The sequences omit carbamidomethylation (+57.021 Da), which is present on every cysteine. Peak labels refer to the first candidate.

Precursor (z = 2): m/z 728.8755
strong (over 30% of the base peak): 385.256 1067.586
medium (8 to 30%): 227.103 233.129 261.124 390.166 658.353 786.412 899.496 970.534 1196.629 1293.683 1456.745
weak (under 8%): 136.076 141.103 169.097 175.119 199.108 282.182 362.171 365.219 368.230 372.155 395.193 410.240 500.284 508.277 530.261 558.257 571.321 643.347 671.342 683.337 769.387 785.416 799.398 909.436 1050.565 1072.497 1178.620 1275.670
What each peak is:
136.076 imm. Y
141.103 internal-PA-CO
169.097 internal-PA
175.119 y1
199.108 internal-PE-CO
227.103 internal-PE
233.129 a2
261.124 b2
282.182 internal-PAL
362.171 a3
368.230 y3-NH3
372.155 b3-H2O
385.256 y3
390.166 b3
395.193 internal-PEPA
410.240 internal-PALQ
500.284 y4
508.277 internal-PEPAL
530.261 a5
558.257 b5
571.321 y5
643.347 a6
658.353 y6
671.342 b6
769.387 y7-NH3
786.412 y7
799.398 b7
899.496 y8
970.534 y9
1050.565 y10-NH3
1067.586 y10
1072.497 b10
1178.620 y11-H2O
1196.629 y11
1275.670 y12-H2O
1293.683 y12
1456.745 precursor
Possible sequences:
- YPEPALQSADPLR	very high
Molecular formula: C65H101N17O21 | Monoisotopic mass: 1455.7358 Da | Mass error: +0.4 ppm | Share of listed intensity explained: 97% | Bonds covered: 11 of 12 | Protein's organism: Trichoplusia ni | Residues the ladder does not order: P11-L12

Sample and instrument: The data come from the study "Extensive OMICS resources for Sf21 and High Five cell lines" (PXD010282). Organisms in this study: Spodoptera frugiperda and Trichoplusia ni. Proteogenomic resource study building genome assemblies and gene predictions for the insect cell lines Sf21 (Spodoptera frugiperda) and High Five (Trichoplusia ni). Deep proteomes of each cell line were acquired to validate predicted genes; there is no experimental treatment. Sample details: strain: High Five; material: cells; extract: tryptic peptides, high pH reversed-phase prefractionated; method: MaxQuant Andromeda peak list, HCD FTMS. The peptides come from proteins digested with trypsin. These are deconvoluted peaks, so an ion of higher charge, the precursor included, can appear at its 1+ m/z.